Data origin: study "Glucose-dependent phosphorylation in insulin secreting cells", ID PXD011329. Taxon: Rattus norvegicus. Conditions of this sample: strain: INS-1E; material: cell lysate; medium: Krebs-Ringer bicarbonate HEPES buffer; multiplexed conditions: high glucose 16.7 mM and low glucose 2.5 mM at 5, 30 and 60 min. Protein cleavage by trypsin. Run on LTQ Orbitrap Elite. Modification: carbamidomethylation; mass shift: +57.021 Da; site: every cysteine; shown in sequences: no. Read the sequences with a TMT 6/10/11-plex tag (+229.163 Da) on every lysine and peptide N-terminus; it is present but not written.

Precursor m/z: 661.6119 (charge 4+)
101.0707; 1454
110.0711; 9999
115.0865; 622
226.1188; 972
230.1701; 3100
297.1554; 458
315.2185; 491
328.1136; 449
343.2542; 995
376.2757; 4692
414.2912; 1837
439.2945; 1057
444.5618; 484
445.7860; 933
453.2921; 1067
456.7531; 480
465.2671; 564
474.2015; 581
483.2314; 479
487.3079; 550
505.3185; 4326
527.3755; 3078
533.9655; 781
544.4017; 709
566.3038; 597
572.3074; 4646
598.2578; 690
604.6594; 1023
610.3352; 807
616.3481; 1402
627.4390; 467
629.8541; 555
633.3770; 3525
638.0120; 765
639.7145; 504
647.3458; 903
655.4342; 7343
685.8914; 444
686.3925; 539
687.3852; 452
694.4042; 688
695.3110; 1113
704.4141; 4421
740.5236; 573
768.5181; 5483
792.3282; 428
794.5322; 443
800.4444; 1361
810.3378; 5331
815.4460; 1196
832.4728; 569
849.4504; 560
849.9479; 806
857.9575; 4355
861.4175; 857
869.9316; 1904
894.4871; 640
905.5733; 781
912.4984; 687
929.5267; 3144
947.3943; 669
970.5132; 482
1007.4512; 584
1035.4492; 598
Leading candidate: LALQLHPDRNPDDPQAQEK (confidence 99%)
Molecular formula: C109[13C]8H189N31[15N]2O36
Intensity explained: 83%
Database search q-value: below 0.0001
Protein match: DnaJ homolog subfamily B member 11 (Dnajb11, Q6TUG0)
Protein's organism: Rattus norvegicus
Matched peaks:
  101.0707 imm Q
  110.0711 imm H
  226.1188 PQ internal
  230.1701 intact tag
  297.1554 PQA internal
  328.1136 PDD internal
  343.2542 b1
  376.2757 y1
  414.2912 b2
  453.2921 b6++
  456.7531 y6-NH3++
  465.2671 y6++
  483.2314 PDRN internal
  487.3079 y2-H2O
  505.3185 y2
  527.3755 b3
  533.9655 b12+++
  572.3074 b13+++
  604.6594 b14+++
  616.3481 y3-NH3
  627.4390 a4
  633.3770 y3
  647.3458 b15+++
  655.4342 b4
  685.8914 b10-NH3++
  686.3925 b10-NH3++ isotope
  687.3852 y4-NH3
  694.4042 b10++
  695.3110 PDRNPD internal
  704.4141 y4
  740.5236 a5
  768.5181 b5
  800.4444 b12++
  815.4460 y5-NH3
  832.4728 y5
  849.4504 b13-NH3++
  849.9479 b13-NH3++ isotope
  857.9575 b13++
  861.4175 y13-NH3++
  869.9316 y13++
  905.5733 b6
  912.4984 y6-NH3
  929.5267 y6
  970.5132 b15++